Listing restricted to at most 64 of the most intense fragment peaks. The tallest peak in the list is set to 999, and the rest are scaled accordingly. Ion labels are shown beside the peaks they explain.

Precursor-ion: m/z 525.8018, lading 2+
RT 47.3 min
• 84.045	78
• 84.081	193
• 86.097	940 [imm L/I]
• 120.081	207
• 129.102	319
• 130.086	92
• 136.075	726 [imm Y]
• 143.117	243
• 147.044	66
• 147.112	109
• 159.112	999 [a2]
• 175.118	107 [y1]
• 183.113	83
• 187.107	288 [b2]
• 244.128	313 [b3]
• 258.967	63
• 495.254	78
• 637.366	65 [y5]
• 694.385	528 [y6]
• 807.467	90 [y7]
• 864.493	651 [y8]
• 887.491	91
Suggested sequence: SVGIGSYLVR, 99%
PTMs: none
Theoretical neutral mass: 1049.5869 Da
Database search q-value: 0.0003
From protein: Acetyl-CoA carboxylase, mitochondrial (HFA1, P32874)
Protein's organism: Saccharomyces cerevisiae
Stretches of unproven order: S1-V2, S6-V9

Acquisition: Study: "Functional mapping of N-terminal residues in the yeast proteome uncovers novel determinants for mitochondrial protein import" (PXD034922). The sample was obtained from Saccharomyces cerevisiae. Protein cleavage by trypsin. The instrument in this experiment was Q Exactive; ions were fragmented by HCD.